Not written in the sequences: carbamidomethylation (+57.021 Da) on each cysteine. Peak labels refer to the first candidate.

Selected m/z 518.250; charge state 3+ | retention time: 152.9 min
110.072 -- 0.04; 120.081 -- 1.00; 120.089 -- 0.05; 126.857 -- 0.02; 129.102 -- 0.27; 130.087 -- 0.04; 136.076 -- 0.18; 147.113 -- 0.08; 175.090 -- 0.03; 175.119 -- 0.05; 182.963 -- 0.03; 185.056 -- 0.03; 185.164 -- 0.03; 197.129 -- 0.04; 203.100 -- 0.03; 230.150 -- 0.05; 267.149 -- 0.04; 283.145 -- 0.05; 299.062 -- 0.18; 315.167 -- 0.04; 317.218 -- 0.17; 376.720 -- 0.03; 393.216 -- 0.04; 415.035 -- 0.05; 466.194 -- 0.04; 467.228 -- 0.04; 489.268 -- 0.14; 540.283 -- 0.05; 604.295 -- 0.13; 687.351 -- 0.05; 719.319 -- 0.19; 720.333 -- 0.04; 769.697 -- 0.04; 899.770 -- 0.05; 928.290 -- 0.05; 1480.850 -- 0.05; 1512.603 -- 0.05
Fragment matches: 147.113 [y1 +K], 317.218 [y3 +GL], 489.268 [y5 +GN[Deamidated]], 604.295 [y6 +D], 719.319 [y7 +D], 230.150 [b2 +TK], 393.216 [b3 +Y], 540.283 [b4 +F], 687.351 [b5 +F], 129.102 [y1-18], 130.087 [y1-17], 120.081 [immonium F], 136.076 [immonium Y]
Sequence: TKYFFFDDGN[Deamidated]GLK
Probability correct: 99%
Calculated monoisotopic mass: 1551.7246 Da
Backbone bonds with an ion: 9 of 12
Organism: Homo sapiens

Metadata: Species of origin: Homo sapiens. Recorded for this sample: material: colon mucosa biopsy (sigmoid); clinical group: healthy control; method: nanoLC C18, Q Exactive Plus, positive DDA, label-free. The proteins underwent trypsin digestion. Fragmentation was done with HCD.